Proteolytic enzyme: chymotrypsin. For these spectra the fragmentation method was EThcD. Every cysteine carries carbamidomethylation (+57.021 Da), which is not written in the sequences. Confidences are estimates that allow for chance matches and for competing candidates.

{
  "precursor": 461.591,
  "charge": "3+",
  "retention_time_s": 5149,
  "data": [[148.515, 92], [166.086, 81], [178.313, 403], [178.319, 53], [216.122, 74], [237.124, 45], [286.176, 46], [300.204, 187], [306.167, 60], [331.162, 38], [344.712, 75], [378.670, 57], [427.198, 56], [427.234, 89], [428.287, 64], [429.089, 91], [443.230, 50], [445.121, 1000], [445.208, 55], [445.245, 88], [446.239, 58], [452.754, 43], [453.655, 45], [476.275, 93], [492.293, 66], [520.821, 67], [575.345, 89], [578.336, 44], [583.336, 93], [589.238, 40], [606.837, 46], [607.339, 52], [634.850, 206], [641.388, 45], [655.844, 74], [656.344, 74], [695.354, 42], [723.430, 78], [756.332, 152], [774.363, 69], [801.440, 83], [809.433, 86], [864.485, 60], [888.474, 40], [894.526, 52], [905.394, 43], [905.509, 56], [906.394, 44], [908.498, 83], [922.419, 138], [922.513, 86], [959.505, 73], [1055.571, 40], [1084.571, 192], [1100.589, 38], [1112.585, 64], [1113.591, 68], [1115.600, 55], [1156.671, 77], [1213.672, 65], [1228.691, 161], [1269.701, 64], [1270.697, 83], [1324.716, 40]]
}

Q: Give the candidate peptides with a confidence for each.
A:
- GPKWPEPVFGRL [very strong, 99%]

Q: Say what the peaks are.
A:
300.204  c3
344.712  y6(2+)
446.239  b8(2+)
476.275  z4
492.293  y4
575.345  z5
583.336  c5
606.837  z10(2+)
607.339  z10(2+) isotope
634.850  c11(2+)
695.354  b6
801.440  z7
809.433  c7
908.498  c8
1055.571  c9
1084.571  z9
1100.589  y9
1112.585  c10
1113.591  c10 isotope
1213.672  z10+H
1228.691  y10

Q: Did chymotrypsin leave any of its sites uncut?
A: Uncut after F9; total 1.

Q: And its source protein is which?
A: Mannan-binding lectin serine protease 2 (MASP2, O00187), residues 19 to 30.